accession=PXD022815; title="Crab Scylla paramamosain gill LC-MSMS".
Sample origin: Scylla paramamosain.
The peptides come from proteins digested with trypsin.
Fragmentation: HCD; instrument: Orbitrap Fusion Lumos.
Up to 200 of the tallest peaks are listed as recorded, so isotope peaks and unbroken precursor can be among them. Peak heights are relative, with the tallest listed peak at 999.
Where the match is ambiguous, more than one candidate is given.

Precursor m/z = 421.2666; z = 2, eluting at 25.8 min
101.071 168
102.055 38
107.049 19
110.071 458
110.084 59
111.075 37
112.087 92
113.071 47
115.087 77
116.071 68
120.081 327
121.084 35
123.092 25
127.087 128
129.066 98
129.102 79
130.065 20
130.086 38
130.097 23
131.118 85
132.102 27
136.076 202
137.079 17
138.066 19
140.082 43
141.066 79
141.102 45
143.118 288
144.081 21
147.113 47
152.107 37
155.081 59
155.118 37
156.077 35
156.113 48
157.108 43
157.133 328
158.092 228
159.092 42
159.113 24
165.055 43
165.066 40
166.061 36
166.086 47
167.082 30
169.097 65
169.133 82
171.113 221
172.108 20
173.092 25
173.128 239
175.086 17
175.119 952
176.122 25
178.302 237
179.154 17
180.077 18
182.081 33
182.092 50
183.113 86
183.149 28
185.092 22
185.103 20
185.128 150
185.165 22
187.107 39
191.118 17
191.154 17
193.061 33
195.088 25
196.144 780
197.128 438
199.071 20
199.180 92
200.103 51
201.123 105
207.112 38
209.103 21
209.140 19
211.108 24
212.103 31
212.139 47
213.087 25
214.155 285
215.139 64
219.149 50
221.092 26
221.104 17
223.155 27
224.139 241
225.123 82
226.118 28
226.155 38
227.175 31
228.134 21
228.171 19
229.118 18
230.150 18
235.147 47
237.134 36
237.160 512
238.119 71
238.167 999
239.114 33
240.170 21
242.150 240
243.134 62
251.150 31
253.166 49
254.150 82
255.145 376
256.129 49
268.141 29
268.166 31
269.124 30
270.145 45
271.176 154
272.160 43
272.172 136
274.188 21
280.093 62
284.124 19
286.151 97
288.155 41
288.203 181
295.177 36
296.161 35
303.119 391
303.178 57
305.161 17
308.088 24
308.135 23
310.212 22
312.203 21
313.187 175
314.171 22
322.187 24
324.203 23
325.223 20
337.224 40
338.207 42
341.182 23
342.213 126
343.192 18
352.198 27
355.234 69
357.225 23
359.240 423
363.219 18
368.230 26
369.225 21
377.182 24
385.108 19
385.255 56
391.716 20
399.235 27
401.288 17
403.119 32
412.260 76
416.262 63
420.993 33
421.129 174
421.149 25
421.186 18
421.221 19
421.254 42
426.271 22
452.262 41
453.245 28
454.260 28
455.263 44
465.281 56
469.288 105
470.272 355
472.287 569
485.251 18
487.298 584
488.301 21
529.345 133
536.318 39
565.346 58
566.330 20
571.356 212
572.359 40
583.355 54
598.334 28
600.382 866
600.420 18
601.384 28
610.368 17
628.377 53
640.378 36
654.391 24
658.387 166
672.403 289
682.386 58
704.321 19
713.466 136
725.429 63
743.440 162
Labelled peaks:
175.119: y(1) +R
288.203: y(2) +L
359.240: y(3) +A
487.298: y(4) +Q
600.382: y(5) +L
713.466: y(6) +L
242.150: b(2) +QL
355.234: b(3) +L
157.108: y(1)-H2O
158.092: y(1)-NH3
271.176: y(2)-NH3
342.213: y(3)-NH3
469.288: y(4)-H2O
470.272: y(4)-NH3
583.355: y(5)-NH3
224.139: b(2)-H2O
225.123: b(2)-NH3
337.224: b(3)-H2O
338.207: b(3)-NH3
465.281: b(4)-H2O
536.318: b(5)-H2O
101.071: a(1)
214.155: a(2)
412.260: p-H2O²⁺
313.187: internal-LQA
426.271: internal-LLQA
112.087: R-NH3 immonium
176.122: y(1)+i
488.301: y(4)+i
601.384: y(5)+i
Possible peptides:
1. QLLQALR [99%]
Formula: C37H68N12O10
Calculated monoisotopic mass: 840.5181 Da
Mass error: +0.6 ppm
Bonds covered: 6 of 6
Protein: CLIP domain-containing serine protease (PPAF-1, A0A139ZSY5)
Residues whose order the peaks leave open: none
Probably co-isolated: VATVSLPR, 2+, precursor 421.76. Ions: b(2) 171.113, b(3) 272.160, y(2) 272.172, y(3) 385.255, y(4) 472.287, y(5) 571.356, y(6) 672.403, y(7) 743.440